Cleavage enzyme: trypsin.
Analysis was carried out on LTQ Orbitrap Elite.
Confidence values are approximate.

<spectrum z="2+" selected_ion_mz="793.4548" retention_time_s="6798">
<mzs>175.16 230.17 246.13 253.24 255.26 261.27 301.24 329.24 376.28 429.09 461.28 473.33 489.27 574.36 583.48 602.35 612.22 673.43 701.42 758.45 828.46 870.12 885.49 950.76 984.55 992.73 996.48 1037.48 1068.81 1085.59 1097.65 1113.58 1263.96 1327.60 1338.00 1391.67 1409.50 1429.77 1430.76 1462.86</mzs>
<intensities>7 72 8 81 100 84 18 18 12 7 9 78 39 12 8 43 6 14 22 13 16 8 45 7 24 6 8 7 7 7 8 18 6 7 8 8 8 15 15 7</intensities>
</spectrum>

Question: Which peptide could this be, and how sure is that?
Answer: [TMT6plex]-VC[Carbamidomethyl]LVGPEEPK[TMT6plex]
Posterior probability: 0.99
Next best: none

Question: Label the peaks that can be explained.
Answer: y2 473.33, cleaved tag 230.17, y6 885.49, b3 602.35, b2 489.27, b4 701.42, b1 329.24, a1 301.24, b8 1113.58, y5 828.46, a4 673.43, b5 758.45, y1 376.28, a3 574.36, a2 461.28, y8 1097.65, a8 1085.59

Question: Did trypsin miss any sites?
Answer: Missed cleavages: none.

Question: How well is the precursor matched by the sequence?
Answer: Theoretical m/z 793.4548; mass error 0.0 ppm.

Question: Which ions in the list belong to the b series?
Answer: b1, b2, b3, b4, b5 and b8.

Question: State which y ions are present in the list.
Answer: y1, y2, y5, y6 and y8.